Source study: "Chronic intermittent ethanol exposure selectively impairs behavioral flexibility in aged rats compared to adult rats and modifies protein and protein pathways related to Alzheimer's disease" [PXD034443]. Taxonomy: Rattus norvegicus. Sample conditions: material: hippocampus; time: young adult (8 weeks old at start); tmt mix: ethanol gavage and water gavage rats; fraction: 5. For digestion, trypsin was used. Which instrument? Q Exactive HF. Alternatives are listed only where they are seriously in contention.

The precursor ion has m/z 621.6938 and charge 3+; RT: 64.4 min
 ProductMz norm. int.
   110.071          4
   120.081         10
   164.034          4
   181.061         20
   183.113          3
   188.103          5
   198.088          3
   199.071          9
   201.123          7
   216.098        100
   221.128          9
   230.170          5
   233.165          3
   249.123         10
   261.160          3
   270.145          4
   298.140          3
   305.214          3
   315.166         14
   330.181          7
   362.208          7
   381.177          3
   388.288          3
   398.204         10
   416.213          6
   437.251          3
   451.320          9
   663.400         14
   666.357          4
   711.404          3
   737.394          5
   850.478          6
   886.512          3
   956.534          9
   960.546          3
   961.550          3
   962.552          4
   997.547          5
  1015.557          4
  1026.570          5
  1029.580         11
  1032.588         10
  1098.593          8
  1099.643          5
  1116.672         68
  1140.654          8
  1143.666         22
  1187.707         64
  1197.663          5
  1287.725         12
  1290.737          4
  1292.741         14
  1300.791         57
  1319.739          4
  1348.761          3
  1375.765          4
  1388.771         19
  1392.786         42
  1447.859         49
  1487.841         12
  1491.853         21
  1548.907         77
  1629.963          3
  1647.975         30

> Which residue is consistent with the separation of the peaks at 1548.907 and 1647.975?
The difference is 99.068, which corresponds to valine (V), residue mass 99.068.

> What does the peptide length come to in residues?
14 residues long.

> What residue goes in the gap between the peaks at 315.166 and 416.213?
The difference is 101.047, which corresponds to threonine (T), residue mass 101.048.

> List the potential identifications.
SQVTFLAPVTRPDK(tmtpro), 99%

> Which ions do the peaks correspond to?
- 120.081: imm F
- 183.113: int. VT-H2O
- 188.103: a_2
- 198.088: b_2-H2O
- 199.071: b_2-NH3
- 201.123: int. VT
- 216.098: b_2
- 221.128: int. TF-CO
- 233.165: int. FL-CO
- 249.123: int. TF
- 261.160: int. FL
- 298.140: b_3-NH3
- 305.214: cleaved tag
- 315.166: b_3
- 362.208: int. TFL
- 398.204: b_4-H2O
- 416.213: b_4
- 451.320: y_1
- 663.400: y_3
- 666.357: int. PVTRPD
- 1026.570: b_10-H2O
- 1099.643: y_7-NH3
- 1116.672: y_7
- 1187.707: y_8
- 1300.791: y_9
- 1447.859: y_10
- 1548.907: y_11
- 1629.963: y_12-H2O
- 1647.975: y_12

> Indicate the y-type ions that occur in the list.
y1, y3, y7, y8, y9, y10, y11 and y12.

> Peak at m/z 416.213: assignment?
m/z 416.213 is labelled b_4, which refers to the first 4 residues (SQVT), charge 1+.

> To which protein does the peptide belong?
Oxaloacetate tautomerase Fahd2a, mitochondrial (Fahd2a, B2RYW9), residues 94 to 107.

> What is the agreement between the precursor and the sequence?
The expected m/z is 621.6935, making the error +0.5 ppm.